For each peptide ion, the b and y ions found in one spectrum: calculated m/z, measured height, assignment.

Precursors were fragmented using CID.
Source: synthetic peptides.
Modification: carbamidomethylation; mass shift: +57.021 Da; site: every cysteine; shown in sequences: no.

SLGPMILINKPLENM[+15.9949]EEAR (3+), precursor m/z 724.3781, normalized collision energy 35
1572.8051 ... 1% (y13); 1520.8505 ... 1% (b14);
1406.8076 ... 1% (b13); 1346.6368 ... 1% (y11);
1277.7650 ... 1% (b12); 1232.5940 ... 1% (y10);
1164.6809 ... 1% (b11); 1104.4990 ... 10% (y9);
1067.6282 ... 2% (b10); 1042.5476 ... 1% (y18²⁺);
1007.4462 ... 1% (y8); 986.0056 ... 100% (y17²⁺);
963.4892 ... 3% (b17²⁺); 939.5332 ... 2% (b9);
908.9684 ... 8% (y15²⁺); 898.9679 ... 1% (b16²⁺);
894.3622 ... 3% (y7); 843.4482 ... 30% (y14²⁺);
825.4903 ... 4% (b8); 786.9061 ... 98% (y13²⁺);
765.3196 ... 4% (y6); 730.3641 ... 10% (y12²⁺);
712.4062 ... 12% (b7); 703.9074 ... 2% (b13²⁺);
673.8221 ... 30% (y11²⁺); 616.8006 ... 10% (y10²⁺);
599.3221 ... 13% (b6); 552.7531 ... 11% (y9²⁺);
534.3177 ... 1% (b10²⁺); 504.2412 ... 3% (y4);
504.2267 ... 3% (y8²⁺); 486.2381 ... 3% (b5);
447.6847 ... 1% (y7²⁺); 383.1634 ... 1% (y6²⁺);
375.1987 ... 3% (y3); 355.1976 ... 1% (b4);
326.1420 ... 1% (y5²⁺); 258.1448 ... 1% (b3);
252.6243 ... 1% (y4²⁺); 246.1561 ... 3% (y2)

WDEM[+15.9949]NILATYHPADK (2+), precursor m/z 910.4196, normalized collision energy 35
1673.7264 ... 3% (b14); 1390.6096 ... 33% (b11);
1389.6831 ... 10% (y12); 1253.5507 ... 5% (b10);
1242.6477 ... 7% (y11); 1128.6047 ... 20% (y10);
1090.4874 ... 14% (b9); 1015.5208 ... 46% (y9);
989.4397 ... 12% (b8); 902.4366 ... 100% (y8);
837.3669 ... 28% (b14²⁺); 831.3995 ... 29% (y7);
817.3799 ... 17% (y14²⁺); 805.3185 ... 15% (b6);
759.8665 ... 22% (y13²⁺); 744.3348 ... 4% (b12²⁺);
730.3519 ... 22% (y6); 695.8085 ... 16% (b11²⁺);
692.2344 ... 10% (b5); 621.8275 ... 3% (y11²⁺);
567.2885 ... 13% (y5); 508.2640 ... 1% (y9²⁺);
451.7220 ... 3% (y8²⁺); 431.1561 ... 12% (b3);
430.2296 ... 32% (y4); 416.2034 ... 4% (y7²⁺);
333.1768 ... 1% (y3); 302.1135 ... 7% (b2);
262.1397 ... 6% (y2)

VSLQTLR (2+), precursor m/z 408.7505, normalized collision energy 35
717.4254 ... 47% (y6); 642.3821 ... 7% (b6);
630.3933 ... 100% (y5); 529.2980 ... 7% (b5);
517.3093 ... 65% (y4); 428.2504 ... 13% (b4);
389.2507 ... 41% (y3); 359.2163 ... 9% (y6²⁺);
315.7003 ... 82% (y5²⁺); 300.1918 ... 5% (b3);
288.2030 ... 10% (y2); 259.1583 ... 1% (y4²⁺);
187.1077 ... 33% (b2); 175.1190 ... 10% (y1)

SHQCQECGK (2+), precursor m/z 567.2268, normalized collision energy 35
987.3407 ... 9% (b8); 930.3193 ... 10% (b7);
909.3553 ... 83% (y7); 781.2968 ... 48% (y6);
641.2460 ... 13% (b5); 621.2661 ... 10% (y5);
523.7108 ... 100% (y8²⁺); 513.1874 ... 18% (b4);
494.1740 ... 5% (b8²⁺); 493.2075 ... 27% (y4);
465.6633 ... 25% (b7²⁺); 455.1813 ... 3% (y7²⁺);
364.1649 ... 17% (y3); 353.1568 ... 9% (b3);
311.1367 ... 5% (y5²⁺); 247.1074 ... 3% (y4²⁺);
225.0982 ... 72% (b2)

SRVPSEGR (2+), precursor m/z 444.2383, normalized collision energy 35
713.3577 ... 37% (b7); 656.3362 ... 100% (b6);
644.3362 ... 58% (y6); 545.2678 ... 97% (y5);
527.2936 ... 22% (b5); 448.2150 ... 4% (y4);
440.2616 ... 10% (b4); 361.1830 ... 10% (y3);
357.1825 ... 7% (b7²⁺); 343.2088 ... 23% (b3);
273.1375 ... 9% (y5²⁺); 244.1404 ... 34% (b2);
232.1404 ... 93% (y2); 175.1190 ... 18% (y1)

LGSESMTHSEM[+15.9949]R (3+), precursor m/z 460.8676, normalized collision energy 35
1059.4412 ... 1% (b10); 994.4081 ... 1% (y8);
930.3986 ... 1% (b9); 907.3760 ... 1% (y7);
843.3665 ... 1% (b8); 776.3356 ... 1% (y6);
706.3076 ... 1% (b7); 675.2879 ... 1% (y5);
634.2557 ... 100% (y11²⁺); 605.7450 ... 62% (y10²⁺);
603.7419 ... 3% (b11²⁺); 562.2290 ... 11% (y9²⁺);
538.2290 ... 5% (y4); 530.2242 ... 2% (b10²⁺);
497.7077 ... 25% (y8²⁺); 474.2195 ... 1% (b5);
465.7029 ... 1% (b9²⁺); 454.1917 ... 6% (y7²⁺);
451.1969 ... 7% (y3); 422.1869 ... 1% (b8²⁺);
388.6714 ... 3% (y6²⁺); 387.1874 ... 2% (b4);
338.1476 ... 2% (y5²⁺); 322.1544 ... 4% (y2);
269.6181 ... 1% (y4²⁺); 258.1448 ... 2% (b3);
226.1021 ... 1% (y3²⁺); 175.1190 ... 1% (y1);
171.1128 ... 7% (b2)

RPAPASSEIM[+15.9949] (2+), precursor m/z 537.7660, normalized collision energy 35
918.4237 ... 1% (y9); 909.4789 ... 100% (b9);
821.3710 ... 13% (y8); 796.3948 ... 57% (b8);
750.3339 ... 17% (y7); 667.3522 ... 8% (b7);
653.2811 ... 1% (y6); 582.2440 ... 5% (y5);
580.3202 ... 12% (b6); 495.2119 ... 9% (y4);
493.2881 ... 11% (b5); 455.2431 ... 20% (b9²⁺);
422.2510 ... 1% (b4); 408.1799 ... 2% (y3);
398.7010 ... 11% (b8²⁺); 334.1797 ... 1% (b7²⁺);
325.1983 ... 17% (b3); 279.1373 ... 29% (y2);
254.1611 ... 13% (b2); 247.1477 ... 1% (b5²⁺);
166.0532 ... 26% (y1)

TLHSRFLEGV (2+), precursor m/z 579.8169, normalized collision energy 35
1057.5789 ... 1% (y9); 1041.5476 ... 1% (b9);
984.5261 ... 3% (b8); 944.4948 ... 10% (y8);
855.4835 ... 11% (b7); 807.4359 ... 19% (y7);
742.3995 ... 3% (b6); 720.4039 ... 4% (y6);
595.3311 ... 3% (b5); 564.3028 ... 2% (y5);
529.2931 ... 3% (y9²⁺); 521.2775 ... 20% (b9²⁺);
492.7667 ... 47% (b8²⁺); 472.7511 ... 100% (y8²⁺);
439.2299 ... 1% (b4); 428.2454 ... 6% (b7²⁺);
417.2344 ... 1% (y4); 404.2216 ... 1% (y7²⁺);
371.7034 ... 3% (b6²⁺); 352.1979 ... 7% (b3);
304.1503 ... 2% (y3); 298.1692 ... 1% (b5²⁺);
215.1390 ... 2% (b2); 175.1077 ... 1% (y2)

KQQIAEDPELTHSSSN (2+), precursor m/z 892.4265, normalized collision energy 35
1655.7507 ... 1% (y15); 1651.7922 ... 1% (b15);
1564.7601 ... 1% (b14); 1527.6921 ... 2% (y14);
1477.7281 ... 1% (b13); 1399.6335 ... 5% (y13);
1390.6962 ... 4% (b12); 1286.5496 ... 14% (y12);
1253.6372 ... 13% (b11); 1215.5125 ... 8% (y11);
1152.5895 ... 14% (b10); 1086.4698 ... 17% (y10);
1039.5055 ... 8% (b9); 971.4429 ... 90% (y9);
910.4629 ... 1% (b8); 874.3901 ... 19% (y8);
828.3790 ... 7% (y15²⁺); 826.3997 ... 9% (b15²⁺);
813.4101 ... 100% (b7); 782.8837 ... 10% (b14²⁺);
745.3475 ... 8% (y7); 739.3677 ... 15% (b13²⁺);
700.3204 ... 2% (y13²⁺); 698.3832 ... 13% (b6);
695.8517 ... 9% (b12²⁺); 632.2634 ... 13% (y6);
627.3223 ... 1% (b11²⁺); 608.2598 ... 1% (y11²⁺);
569.3406 ... 5% (b5); 543.7385 ... 1% (y10²⁺);
531.2158 ... 11% (y5); 520.2563 ... 1% (b9²⁺);
498.3035 ... 5% (b4); 486.2251 ... 1% (y9²⁺);
394.1569 ... 1% (y4); 385.2194 ... 2% (b3);
307.1248 ... 1% (y3); 257.1608 ... 1% (b2)

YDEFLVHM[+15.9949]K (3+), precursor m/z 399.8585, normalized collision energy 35
919.4706 ... 1% (y7); 790.4280 ... 2% (y6);
767.3610 ... 1% (b6); 668.2926 ... 6% (b5);
643.3596 ... 5% (y5); 555.2086 ... 11% (b4);
530.2755 ... 18% (y4); 526.2313 ... 4% (b8²⁺);
517.7524 ... 100% (y8²⁺); 460.2390 ... 50% (y7²⁺);
431.2071 ... 19% (y3); 408.1401 ... 2% (b3);
395.7177 ... 1% (y6²⁺); 322.1834 ... 10% (y5²⁺);
294.1482 ... 9% (y2); 279.0975 ... 23% (b2);
265.6414 ... 7% (y4²⁺); 216.1072 ... 4% (y3²⁺);
147.1128 ... 6% (y1)

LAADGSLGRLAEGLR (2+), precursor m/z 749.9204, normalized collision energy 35
1385.7495 ... 1% (y14); 1324.7219 ... 5% (b14);
1314.7124 ... 1% (y13); 1243.6753 ... 1% (y12);
1211.6378 ... 1% (b13); 1154.6165 ... 13% (b12);
1128.6484 ... 1% (y11); 1071.6270 ... 1% (y10);
1025.5739 ... 2% (b11); 984.5949 ... 1% (y9);
954.5367 ... 3% (b10); 871.5108 ... 1% (y8);
841.4526 ... 3% (b9); 814.4894 ... 1% (y7);
693.3784 ... 1% (y14²⁺); 685.3515 ... 2% (b8);
658.3882 ... 4% (y6); 657.8599 ... 1% (y13²⁺);
628.3301 ... 1% (b7); 622.3413 ... 2% (y12²⁺);
606.3226 ... 1% (b13²⁺); 577.8118 ... 1% (b12²⁺);
564.8278 ... 100% (y11²⁺); 545.3042 ... 3% (y5);
536.3171 ... 1% (y10²⁺); 515.2460 ... 1% (b6);
513.2905 ... 1% (b11²⁺); 492.8011 ... 1% (y9²⁺);
477.7720 ... 1% (b10²⁺); 474.2671 ... 1% (y4);
436.2591 ... 1% (y8²⁺); 428.2140 ... 1% (b5);
421.2299 ... 1% (b9²⁺); 407.7483 ... 1% (y7²⁺);
371.1925 ... 1% (b4); 345.2245 ... 9% (y3);
288.2030 ... 1% (y2); 256.1656 ... 1% (b3)